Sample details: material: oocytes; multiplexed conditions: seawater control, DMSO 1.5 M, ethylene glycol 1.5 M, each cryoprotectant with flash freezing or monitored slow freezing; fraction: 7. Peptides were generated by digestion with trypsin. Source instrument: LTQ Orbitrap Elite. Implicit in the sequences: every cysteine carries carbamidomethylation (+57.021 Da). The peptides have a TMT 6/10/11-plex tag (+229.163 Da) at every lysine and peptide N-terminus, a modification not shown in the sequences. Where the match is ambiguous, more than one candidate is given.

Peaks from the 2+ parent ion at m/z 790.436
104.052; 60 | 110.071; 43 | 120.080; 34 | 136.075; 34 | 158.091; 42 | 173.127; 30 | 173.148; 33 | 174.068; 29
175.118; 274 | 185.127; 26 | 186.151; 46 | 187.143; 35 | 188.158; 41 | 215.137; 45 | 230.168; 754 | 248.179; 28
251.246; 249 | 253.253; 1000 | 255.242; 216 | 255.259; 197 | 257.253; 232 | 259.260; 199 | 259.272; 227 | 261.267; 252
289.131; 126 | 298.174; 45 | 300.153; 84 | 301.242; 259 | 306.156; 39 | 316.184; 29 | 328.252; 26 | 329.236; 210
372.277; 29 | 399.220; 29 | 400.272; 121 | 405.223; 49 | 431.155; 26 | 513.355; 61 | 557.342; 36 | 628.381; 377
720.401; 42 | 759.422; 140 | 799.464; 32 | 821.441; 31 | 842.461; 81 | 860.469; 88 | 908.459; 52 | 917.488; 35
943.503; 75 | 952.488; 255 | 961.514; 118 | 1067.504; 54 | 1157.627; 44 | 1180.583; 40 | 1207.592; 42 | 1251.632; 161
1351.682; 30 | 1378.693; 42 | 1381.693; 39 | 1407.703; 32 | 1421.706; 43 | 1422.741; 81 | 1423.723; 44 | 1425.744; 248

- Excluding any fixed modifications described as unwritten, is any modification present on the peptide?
  No, none.

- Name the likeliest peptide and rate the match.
  VALDMTTLTVMR
Match confidence: confident

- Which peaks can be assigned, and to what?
  imm. M at 104.05, y1-NH3 at 158.09, y1 at 175.12, tag ion at 230.17, y2-NH3 at 289.13, int. TTL-H2O at 298.17, int. ALD at 300.15, a1 at 301.24, y2 at 306.16, int. TTL at 316.18, b1 at 329.24, a2 at 372.28, b2 at 400.27, y3 at 405.22, b3 at 513.36, b4 at 628.38, y6 at 720.40, b5 at 759.42, y7 at 821.44, b6-H2O at 842.46, b6 at 860.47, b7-H2O at 943.50, y8 at 952.49, b7 at 961.51, y9 at 1067.50, b9-H2O at 1157.63, y11 at 1251.63

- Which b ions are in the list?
  b1, b2, b3, b4, b5, b6 and b7.

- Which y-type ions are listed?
  y1, y2, y3, y6, y7, y8, y9 and y11.

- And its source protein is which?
  26S proteasome regulatory subunit T4 (MGAL_10B060207, A0A8B6G690), residues 101 to 112; it is shared, with other genes numbering 1.

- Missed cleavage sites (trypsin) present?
  It has none.